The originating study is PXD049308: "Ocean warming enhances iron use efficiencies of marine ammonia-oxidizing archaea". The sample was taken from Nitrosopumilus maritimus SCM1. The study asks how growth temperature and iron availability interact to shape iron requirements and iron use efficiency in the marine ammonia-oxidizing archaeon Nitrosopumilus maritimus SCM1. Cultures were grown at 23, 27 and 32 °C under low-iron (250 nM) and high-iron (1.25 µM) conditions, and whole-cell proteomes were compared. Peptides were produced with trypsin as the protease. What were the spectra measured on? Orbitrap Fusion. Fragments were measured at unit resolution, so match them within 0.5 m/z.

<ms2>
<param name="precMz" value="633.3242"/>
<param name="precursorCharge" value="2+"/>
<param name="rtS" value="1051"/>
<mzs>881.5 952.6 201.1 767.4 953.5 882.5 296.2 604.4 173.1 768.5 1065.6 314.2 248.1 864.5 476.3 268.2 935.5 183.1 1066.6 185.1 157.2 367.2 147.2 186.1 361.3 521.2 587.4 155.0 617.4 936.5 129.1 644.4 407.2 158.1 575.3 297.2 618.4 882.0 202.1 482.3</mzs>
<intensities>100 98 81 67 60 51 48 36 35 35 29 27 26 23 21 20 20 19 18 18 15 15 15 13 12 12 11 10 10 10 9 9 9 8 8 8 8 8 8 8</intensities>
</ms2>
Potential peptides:
- EALANYQDITK (prob. 99%)
Formula: C55H88N14O20
Calculated mass: 1264.6299 Da
Cleavages seen: 9 of 10
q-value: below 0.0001
Precursor neutral mass: 1264.634 Da
Residues whose order the peaks leave open: E1-A2
Assigned peaks: [(129.1, "y1-18"), (147.2, "y1"), (173.1, "a2"), (183.1, "b2-18"), (201.1, "b2"), (248.1, "y2"), (296.2, "b3-18"), (314.2, "b3"), (361.3, "y3"), (367.2, "b4-18"), (476.3, "y4"), (482.3, "b5-17"), (587.4, "y5-17"), (604.4, "y5"), (644.4, "b6-18"), (767.4, "y6"), (768.5, "y6+i"), (864.5, "y7-17"), (881.5, "y7"), (935.5, "y8-17"), (936.5, "y8-17+i"), (952.6, "y8"), (953.5, "y8+i"), (1065.6, "y9"), (1066.6, "y9+i")]